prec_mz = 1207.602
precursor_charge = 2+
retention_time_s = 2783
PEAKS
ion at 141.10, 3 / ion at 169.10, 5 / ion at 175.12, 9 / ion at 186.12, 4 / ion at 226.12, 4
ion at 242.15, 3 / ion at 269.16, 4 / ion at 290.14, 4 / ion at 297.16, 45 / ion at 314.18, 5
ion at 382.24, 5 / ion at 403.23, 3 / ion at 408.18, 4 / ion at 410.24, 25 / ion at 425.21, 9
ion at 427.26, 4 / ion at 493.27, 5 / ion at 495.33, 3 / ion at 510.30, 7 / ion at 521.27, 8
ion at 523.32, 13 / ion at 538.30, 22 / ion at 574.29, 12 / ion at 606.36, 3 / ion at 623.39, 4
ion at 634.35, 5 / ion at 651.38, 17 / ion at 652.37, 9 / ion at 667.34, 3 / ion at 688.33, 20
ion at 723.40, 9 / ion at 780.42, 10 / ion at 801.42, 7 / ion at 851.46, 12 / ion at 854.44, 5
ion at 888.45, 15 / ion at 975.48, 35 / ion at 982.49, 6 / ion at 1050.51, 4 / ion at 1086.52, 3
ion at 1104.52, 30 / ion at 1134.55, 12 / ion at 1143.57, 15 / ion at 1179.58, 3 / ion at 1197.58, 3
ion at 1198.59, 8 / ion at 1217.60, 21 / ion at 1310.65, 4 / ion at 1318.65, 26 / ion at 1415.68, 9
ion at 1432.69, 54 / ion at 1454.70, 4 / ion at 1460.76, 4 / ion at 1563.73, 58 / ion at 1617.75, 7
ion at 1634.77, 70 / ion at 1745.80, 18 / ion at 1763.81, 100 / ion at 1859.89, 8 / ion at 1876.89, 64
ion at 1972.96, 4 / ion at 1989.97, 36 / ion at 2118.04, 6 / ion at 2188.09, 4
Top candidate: GAPAQLIEAMNTLESSINGNLDR
Confidence: 99%
Chemical formula: C100H168N30O37S
Calculated monoisotopic mass: 2413.1907 Da
Backbone bonds with an ion: 20 of 22
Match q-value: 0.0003
From protein: Vacuolar-sorting protein BRO1 (BRO1, F4HXZ1)
Position in protein: 299-321
Organism: Arabidopsis thaliana
Fragment assignments:
y16	1763.81
y15	1634.77
y17	1876.89
y14	1563.73
y13	1432.69
b4	297.16
y18	1989.97
y9	975.48
y10	1104.52
y12	1318.65
int. PAQL	410.24
b6	538.30
y11	1217.60
y6	688.33
y16-H2O	1745.80
b7	651.38
y21++	1143.57
y8	888.45
int. PAQLI	523.32
b9	851.46
y21-H2O++	1134.55
y5	574.29
b8	780.42
b5	425.21
y1	175.12
y13-NH3	1415.68
int. PAQLIE	652.37
b6-NH3	521.27
precursor-H2O++	1198.59
y15-NH3	1617.75
a6	510.30
y7	801.42
y19	2118.04
b10	982.49
int. AP	169.10
b7-NH3	634.35
y18-NH3	1972.96
y19-H2O++	1050.51
b3	226.12
b5-NH3	408.18
y2	290.14
a7	623.39
a4	269.16
b12-H2O	1179.58
y10-H2O	1086.52
y3	403.23
int. AP-CO	141.10
b12	1197.58
int. QL	242.15

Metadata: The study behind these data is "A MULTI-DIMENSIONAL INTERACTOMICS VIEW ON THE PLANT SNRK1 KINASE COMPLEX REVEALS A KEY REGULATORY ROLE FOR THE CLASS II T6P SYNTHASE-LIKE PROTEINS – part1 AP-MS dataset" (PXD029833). This one is from Arabidopsis thaliana. Protease for the digest: trypsin.